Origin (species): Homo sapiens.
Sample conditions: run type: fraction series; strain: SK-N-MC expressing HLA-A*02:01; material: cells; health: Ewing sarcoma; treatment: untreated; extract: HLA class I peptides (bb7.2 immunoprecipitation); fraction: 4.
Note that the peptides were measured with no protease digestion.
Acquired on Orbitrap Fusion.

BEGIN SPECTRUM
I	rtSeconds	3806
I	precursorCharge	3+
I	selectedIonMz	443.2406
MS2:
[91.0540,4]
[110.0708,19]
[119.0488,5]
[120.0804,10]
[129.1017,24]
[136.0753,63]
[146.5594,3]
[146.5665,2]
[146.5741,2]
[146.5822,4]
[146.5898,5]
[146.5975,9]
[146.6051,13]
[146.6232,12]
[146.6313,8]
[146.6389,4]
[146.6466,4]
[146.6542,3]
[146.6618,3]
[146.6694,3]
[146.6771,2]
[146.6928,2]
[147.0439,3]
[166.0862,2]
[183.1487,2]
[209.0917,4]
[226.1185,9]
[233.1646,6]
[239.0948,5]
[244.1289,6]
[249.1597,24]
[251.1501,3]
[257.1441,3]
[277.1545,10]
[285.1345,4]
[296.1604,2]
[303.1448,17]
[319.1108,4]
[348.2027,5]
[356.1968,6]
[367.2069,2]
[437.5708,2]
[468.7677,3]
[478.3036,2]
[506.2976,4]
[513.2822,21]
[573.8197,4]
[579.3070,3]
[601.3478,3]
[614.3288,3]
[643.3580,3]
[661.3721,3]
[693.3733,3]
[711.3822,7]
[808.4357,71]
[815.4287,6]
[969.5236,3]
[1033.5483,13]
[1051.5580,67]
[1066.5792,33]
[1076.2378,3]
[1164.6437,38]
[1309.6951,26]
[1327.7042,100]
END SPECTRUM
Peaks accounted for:
- 166.0862: y1
- 303.1448: y2
- 513.2822: y4
- 257.1441: y4++
- 614.3288: y5
- 711.3822: y6
- 356.1968: y6++
- 808.4357: y7
- 468.7677: y8++
- 1051.5580: y9
- 1164.6437: y10
- 277.1545: b2
- 815.4287: b7
- 285.1345: y2-H2O
- 693.3733: y6-H2O
- 1033.5483: y9-H2O
- 573.8197: y10-H2O++
- 249.1597: a2
- 1327.7042: prec
- 244.1289: int. DK
- 251.1501: int. LH
- 296.1604: int. PPT
- 348.2027: int. PLH
- 506.2976: int. PPTPL
- 643.3580: int. PPTPLH
- 110.0708: immonium H
- 120.0804: immonium F
- 136.0753: immonium Y
Match: YLDKPPTPLHF
Posterior probability: 0.99
Formula: C65H94N14O16
Calculated monoisotopic mass: 1326.6972 Da
Precursor error: +2.1 ppm
Intensity explained: 70%
Bonds covered: 9 of 10